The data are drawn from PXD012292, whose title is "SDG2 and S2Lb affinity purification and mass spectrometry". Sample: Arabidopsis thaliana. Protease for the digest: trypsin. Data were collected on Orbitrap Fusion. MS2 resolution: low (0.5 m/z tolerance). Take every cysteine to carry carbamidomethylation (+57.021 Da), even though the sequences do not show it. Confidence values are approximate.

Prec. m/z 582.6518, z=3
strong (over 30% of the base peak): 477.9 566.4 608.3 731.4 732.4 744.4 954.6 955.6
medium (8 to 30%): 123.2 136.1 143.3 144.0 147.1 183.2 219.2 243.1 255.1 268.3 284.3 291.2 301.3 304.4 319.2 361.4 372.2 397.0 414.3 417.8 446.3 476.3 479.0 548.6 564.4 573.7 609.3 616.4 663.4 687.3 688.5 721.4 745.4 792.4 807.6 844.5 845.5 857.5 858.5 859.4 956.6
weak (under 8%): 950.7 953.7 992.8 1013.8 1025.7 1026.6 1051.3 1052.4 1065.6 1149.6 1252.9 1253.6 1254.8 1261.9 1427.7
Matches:
- FAFQNLAPLGCLPAVK (99%)
Modifications: only the fixed ones | Formula: C82H128N20O20S | Matched intensity: 45% | Residues whose order the peaks leave open: F1-A2, F3-N5, C11-L12, P13-V15
Peak annotations: 147.1 [y1] | 219.2 [b2] | 361.4 [b6(2+)] | 414.3 [y4] | 476.3 [b4-H2O] | 477.9 [y9(2+)] | 608.3 [b5] | 609.3 [b5 13C] | 687.3 [y6] | 721.4 [b6] | 744.4 [y7] | 745.4 [y7 13C] | 792.4 [b7] | 857.5 [y8] | 858.5 [y8 13C] | 954.6 [y9] | 955.6 [y9 13C] | 1025.7 [y10] | 1026.6 [y10 13C]